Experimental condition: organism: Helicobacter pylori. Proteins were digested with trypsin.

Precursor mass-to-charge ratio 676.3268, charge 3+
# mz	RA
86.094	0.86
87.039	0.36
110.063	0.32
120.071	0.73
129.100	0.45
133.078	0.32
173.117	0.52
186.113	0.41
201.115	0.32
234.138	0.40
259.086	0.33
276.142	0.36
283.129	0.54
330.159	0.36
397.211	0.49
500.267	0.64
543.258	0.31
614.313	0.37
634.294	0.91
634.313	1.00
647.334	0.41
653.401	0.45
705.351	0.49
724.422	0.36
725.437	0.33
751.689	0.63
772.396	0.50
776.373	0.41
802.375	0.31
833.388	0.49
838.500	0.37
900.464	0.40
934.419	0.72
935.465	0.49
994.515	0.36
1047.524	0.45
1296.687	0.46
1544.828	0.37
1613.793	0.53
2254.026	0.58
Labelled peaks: y6 at 634.313; y7 at 705.351; y9 at 934.419; b4 at 500.267; b5 at 647.334; b6 at 776.373; b7 at 833.388; y1-H2O at 129.100; Imm-L/I at 86.094
Rank 1: [+57.0215]-LTIDFEGFIDNAPFEGGK
Posterior probability: 40%